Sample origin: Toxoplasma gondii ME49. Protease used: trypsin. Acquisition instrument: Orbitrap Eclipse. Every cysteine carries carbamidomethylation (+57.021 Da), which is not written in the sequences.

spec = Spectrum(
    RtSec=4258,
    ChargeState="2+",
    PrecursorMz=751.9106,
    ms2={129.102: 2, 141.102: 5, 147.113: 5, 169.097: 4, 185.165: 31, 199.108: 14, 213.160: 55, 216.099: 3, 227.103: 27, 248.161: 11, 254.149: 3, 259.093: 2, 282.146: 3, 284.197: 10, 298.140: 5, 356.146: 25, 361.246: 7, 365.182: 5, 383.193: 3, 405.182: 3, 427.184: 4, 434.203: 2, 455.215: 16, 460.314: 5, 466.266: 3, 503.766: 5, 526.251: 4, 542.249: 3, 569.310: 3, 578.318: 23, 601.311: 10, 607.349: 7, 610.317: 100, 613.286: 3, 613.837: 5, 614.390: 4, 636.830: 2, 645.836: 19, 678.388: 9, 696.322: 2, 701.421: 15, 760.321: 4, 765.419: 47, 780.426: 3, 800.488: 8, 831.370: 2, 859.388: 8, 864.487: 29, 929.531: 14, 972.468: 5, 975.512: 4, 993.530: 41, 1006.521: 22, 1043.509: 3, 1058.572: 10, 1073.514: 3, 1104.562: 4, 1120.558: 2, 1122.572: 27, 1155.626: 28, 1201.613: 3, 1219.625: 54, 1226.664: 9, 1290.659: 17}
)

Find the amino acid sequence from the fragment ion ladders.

In neutral form, the 2+ precursor at m/z 751.9106 has a mass of 1501.807 Da.

Take water plus a proton (19.018) as the start and read the y series from the C-terminus:
y1 147.113: +128.095 = K
y2 248.161: +101.048 = T
y3 361.246: +113.085 = L/I
y4 460.314: +99.068 = V
y5 607.349: +147.035 = M(+15.99)
y6 678.388: +71.039 = A
y7 765.419: +87.031 = S
y8 864.487: +99.068 = V
y9 993.530: +129.043 = E
y10 1122.572: +129.042 = E
y11 1219.625: +97.053 = P
y12 1290.659: +71.034 = A
The gap from the last y ion to the whole peptide (MH+) is 212.15, which corresponds to possibly L/I + V

Series: b; read from: N-terminus; start: a proton (1.007):
b2 213.160: +212.153 = possibly L/I + V
b3 284.197: +71.037 = A
b? 1043.509: +759.312 = residues left unassigned

These steps get as far as <212.153>APEEVSAM[+15.9949]VLTK, leaving the gaps open. Mass does not tell L from I, so L stands for either.

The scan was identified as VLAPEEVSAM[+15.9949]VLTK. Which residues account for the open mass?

VL weighs 212.152, for the gap of 212.153.
The whole peptide comes to 1501.806 Da, against 1501.807 measured.

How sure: 0.99
Ion assignments: 129.102: y1-H2O; 141.102: internal AP-CO; 147.113: y1; 169.097: internal AP; 185.165: a2; 199.108: internal PE-CO; 213.160: b2; 227.103: internal PE; 248.161: y2; 259.093: internal EE; 284.197: b3; 298.140: internal APE; 356.146: internal PEE; 361.246: y3; 405.182: internal VSAM[+15.9949]; 427.184: internal APEE; 455.215: internal PEEV; 460.314: y4; 542.249: internal PEEVS; 578.318: y11-CH4SO^2; 601.311: y11-H2O^2; 607.349: y5; 610.317: y11^2; 613.286: internal PEEVSA; 613.837: y12-CH4SO^2; 614.390: y6-CH4SO; 636.830: y12-H2O^2; 645.836: y12^2; 678.388: y6; 701.421: y7-CH4SO; 765.419: y7; 800.488: y8-CH4SO; 864.487: y8; 929.531: y9-CH4SO; 975.512: y9-H2O; 993.530: y9; 1043.509: b10; 1058.572: y10-CH4SO; 1104.562: y10-H2O; 1122.572: y10; 1155.626: y11-CH4SO; 1201.613: y11-H2O; 1219.625: y11; 1226.664: y12-CH4SO; 1290.659: y12